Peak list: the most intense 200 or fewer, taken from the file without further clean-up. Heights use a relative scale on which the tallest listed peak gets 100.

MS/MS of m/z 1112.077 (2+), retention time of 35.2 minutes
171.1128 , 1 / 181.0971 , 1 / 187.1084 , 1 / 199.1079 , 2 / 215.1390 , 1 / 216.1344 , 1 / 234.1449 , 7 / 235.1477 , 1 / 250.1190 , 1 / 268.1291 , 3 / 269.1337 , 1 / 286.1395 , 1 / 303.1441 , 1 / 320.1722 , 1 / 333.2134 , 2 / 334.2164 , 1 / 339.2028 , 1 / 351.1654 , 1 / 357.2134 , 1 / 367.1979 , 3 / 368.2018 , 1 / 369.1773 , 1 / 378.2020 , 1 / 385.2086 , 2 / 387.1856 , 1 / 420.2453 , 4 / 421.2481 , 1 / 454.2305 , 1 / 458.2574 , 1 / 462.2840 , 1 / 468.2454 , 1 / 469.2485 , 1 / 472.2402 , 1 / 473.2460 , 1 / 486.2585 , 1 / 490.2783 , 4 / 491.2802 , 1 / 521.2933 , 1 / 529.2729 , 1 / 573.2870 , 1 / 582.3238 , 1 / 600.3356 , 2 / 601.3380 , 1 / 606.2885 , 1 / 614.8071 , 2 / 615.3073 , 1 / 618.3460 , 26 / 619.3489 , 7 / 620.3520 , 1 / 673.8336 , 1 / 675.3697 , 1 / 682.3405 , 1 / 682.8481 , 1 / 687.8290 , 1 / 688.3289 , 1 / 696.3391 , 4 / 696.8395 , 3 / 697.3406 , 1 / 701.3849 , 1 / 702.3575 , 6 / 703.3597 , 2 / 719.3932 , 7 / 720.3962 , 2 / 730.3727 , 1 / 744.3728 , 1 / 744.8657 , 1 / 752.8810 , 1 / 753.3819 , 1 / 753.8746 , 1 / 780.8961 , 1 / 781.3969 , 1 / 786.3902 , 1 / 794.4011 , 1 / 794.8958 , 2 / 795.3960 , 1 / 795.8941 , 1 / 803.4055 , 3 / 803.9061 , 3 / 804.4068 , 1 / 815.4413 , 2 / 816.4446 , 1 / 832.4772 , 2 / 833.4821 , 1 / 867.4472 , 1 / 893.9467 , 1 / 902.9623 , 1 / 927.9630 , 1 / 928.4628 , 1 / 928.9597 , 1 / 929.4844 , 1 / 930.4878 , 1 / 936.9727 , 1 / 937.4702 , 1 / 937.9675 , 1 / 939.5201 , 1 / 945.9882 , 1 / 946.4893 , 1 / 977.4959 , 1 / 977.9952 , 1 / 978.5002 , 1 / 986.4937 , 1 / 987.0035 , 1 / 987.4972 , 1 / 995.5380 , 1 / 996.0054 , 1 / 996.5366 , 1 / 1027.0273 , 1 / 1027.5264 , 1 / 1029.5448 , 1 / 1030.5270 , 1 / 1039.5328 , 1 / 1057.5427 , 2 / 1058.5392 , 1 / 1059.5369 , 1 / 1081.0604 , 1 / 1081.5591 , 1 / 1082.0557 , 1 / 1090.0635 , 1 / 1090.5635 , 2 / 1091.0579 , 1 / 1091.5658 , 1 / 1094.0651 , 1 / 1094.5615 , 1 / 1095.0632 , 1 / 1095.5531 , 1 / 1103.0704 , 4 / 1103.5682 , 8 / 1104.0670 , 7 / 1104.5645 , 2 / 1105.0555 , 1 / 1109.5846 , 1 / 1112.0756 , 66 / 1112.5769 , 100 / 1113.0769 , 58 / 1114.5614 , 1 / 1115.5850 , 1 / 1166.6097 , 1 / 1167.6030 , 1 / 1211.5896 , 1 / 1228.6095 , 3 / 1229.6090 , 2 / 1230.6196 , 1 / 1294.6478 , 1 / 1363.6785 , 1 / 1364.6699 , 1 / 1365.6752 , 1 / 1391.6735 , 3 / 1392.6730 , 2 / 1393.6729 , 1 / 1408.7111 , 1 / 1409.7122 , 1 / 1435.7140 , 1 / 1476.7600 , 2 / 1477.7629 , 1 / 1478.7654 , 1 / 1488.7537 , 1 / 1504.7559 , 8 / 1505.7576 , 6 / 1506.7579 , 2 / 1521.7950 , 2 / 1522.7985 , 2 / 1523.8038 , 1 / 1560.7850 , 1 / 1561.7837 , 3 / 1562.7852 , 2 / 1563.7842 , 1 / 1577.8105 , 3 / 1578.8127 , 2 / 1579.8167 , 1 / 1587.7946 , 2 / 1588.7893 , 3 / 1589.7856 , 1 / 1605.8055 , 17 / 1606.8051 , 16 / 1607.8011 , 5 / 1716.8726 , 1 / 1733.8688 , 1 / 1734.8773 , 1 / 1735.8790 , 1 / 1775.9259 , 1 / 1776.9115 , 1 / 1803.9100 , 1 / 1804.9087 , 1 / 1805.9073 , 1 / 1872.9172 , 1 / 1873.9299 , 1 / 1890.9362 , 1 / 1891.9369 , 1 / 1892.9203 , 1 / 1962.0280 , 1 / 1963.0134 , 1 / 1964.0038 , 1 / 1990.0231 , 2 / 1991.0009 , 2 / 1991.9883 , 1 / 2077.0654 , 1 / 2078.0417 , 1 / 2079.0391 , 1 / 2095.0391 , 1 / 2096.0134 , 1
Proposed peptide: AVYRPDINQGNYLTPTSVSK (near certain)
Mods: none | Chemical formula: C98H155N27O32 | Matched intensity: 91% | Backbone bonds with an ion: 15 of 19 | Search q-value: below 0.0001 | Organism: Photorhabdus laumondii | Neutral mass: 2222.139 Da | Order not shown by the fragments: A1-V2, Y3-R4, P5-D6, S19-K20
Ion assignments:
m/z 171.1128: b2
m/z 181.0971: internal TP-H2O
m/z 187.1084: internal SV
m/z 199.1079: internal TP
m/z 215.1390: internal LT
m/z 216.1344: y2-H2O
m/z 234.1449: y2
m/z 235.1477: y2 13C
m/z 268.1291: internal PTS-H2O
m/z 269.1337: internal PTS-H2O 13C
m/z 286.1395: internal PTS
m/z 320.1722: internal YR
m/z 333.2134: y3
m/z 334.2164: y3 13C
m/z 378.2020: internal YLT
m/z 385.2086: internal PTSV
m/z 387.1856: internal TPTS
m/z 420.2453: y4
m/z 421.2481: y4 13C
m/z 462.2840: a4
m/z 472.2402: internal PTSVS
m/z 473.2460: internal PTSVS 13C
m/z 490.2783: b4
m/z 491.2802: b4 13C
m/z 521.2933: y5
m/z 600.3356: y6-H2O
m/z 601.3380: y6-H2O 13C
m/z 606.2885: b11-NH3^2
m/z 614.8071: b11^2
m/z 615.3073: b11^2 13C
m/z 618.3460: y6
m/z 619.3489: y6 13C
m/z 620.3520: y6 13C2
m/z 687.8290: b12-NH3^2
m/z 688.3289: b12-NH3^2 13C
m/z 696.3391: b12^2
m/z 696.8395: b12^2 13C
m/z 697.3406: b12^2 13C2
m/z 701.3849: y7-H2O
m/z 702.3575: b6
m/z 703.3597: b6 13C
m/z 719.3932: y7
m/z 720.3962: y7 13C
m/z 744.3728: b13-NH3^2
m/z 744.8657: b13-NH3^2 13C
m/z 752.8810: b13^2
m/z 753.3819: b13^2 13C
m/z 753.8746: b13^2 13C2
m/z 794.4011: b14-H2O^2
m/z 794.8958: b14-NH3^2
m/z 795.3960: b14-NH3^2 13C
m/z 795.8941: b14-NH3^2 13C2
m/z 803.4055: b14^2
m/z 803.9061: b14^2 13C
m/z 804.4068: b14^2 13C2
m/z 815.4413: b7
m/z 816.4446: b7 13C
m/z 832.4772: y8
m/z 833.4821: y8 13C
m/z 867.4472: y16^2
m/z 893.9467: b16-NH3^2
m/z 929.4844: b8
m/z 930.4878: b8 13C
m/z 936.9727: b17-H2O^2
m/z 937.4702: b17-H2O^2 13C
m/z 937.9675: b17-H2O^2 13C2
m/z 986.4937: b18-H2O^2
m/z 987.0035: b18-H2O^2 13C
m/z 987.4972: b18-H2O^2 13C2
m/z 995.5380: y9
m/z 996.5366: y9 13C
m/z 1027.0273: y18^2
m/z 1027.5264: y18^2 13C
m/z 1029.5448: a9
m/z 1039.5328: b9-H2O
m/z 1057.5427: b9
m/z 1058.5392: b9 13C
m/z 1059.5369: b9 13C2
m/z 1103.0704: parent-H2O^2
m/z 1103.5682: parent-NH3^2
m/z 1104.0670: parent-NH3^2 13C
m/z 1104.5645: parent-NH3^2 13C2
m/z 1105.0555: parent-NH3^2 13C3
m/z 1109.5846: y10
m/z 1112.0756: parent^2
m/z 1112.5769: parent^2 13C
m/z 1113.0769: parent^2 13C2
m/z 1114.5614: b10
m/z 1166.6097: y11
m/z 1167.6030: y11 13C
m/z 1211.5896: b11-NH3
m/z 1228.6095: b11
m/z 1229.6090: b11 13C
m/z 1230.6196: b11 13C2
m/z 1363.6785: a12
m/z 1364.6699: a12 13C
m/z 1365.6752: a12 13C2
m/z 1391.6735: b12
m/z 1392.6730: b12 13C
m/z 1393.6729: b12 13C2
m/z 1408.7111: y13
m/z 1409.7122: y13 13C
m/z 1476.7600: a13
m/z 1477.7629: a13 13C
m/z 1478.7654: a13 13C2
m/z 1504.7559: b13
m/z 1505.7576: b13 13C
m/z 1506.7579: b13 13C2
m/z 1521.7950: y14
m/z 1522.7985: y14 13C
m/z 1523.8038: y14 13C2
m/z 1577.8105: a14
m/z 1578.8127: a14 13C
m/z 1579.8167: a14 13C2
m/z 1587.7946: b14-H2O
m/z 1588.7893: b14-NH3
m/z 1589.7856: b14-NH3 13C
m/z 1605.8055: b14
m/z 1606.8051: b14 13C
m/z 1607.8011: b14 13C2
m/z 1733.8688: y16
m/z 1734.8773: y16 13C
m/z 1735.8790: y16 13C2
m/z 1775.9259: a16
m/z 1776.9115: a16 13C
m/z 1803.9100: b16
m/z 1804.9087: b16 13C
m/z 1805.9073: b16 13C2
m/z 1872.9172: b17-H2O
m/z 1873.9299: b17-H2O 13C
m/z 1890.9362: b17
m/z 1891.9369: b17 13C
m/z 1892.9203: b17 13C2

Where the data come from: The material is from Photorhabdus laumondii. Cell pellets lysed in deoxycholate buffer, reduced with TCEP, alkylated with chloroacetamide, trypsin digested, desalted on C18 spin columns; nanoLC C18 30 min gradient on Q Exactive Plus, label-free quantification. The peptides come from proteins digested with trypsin.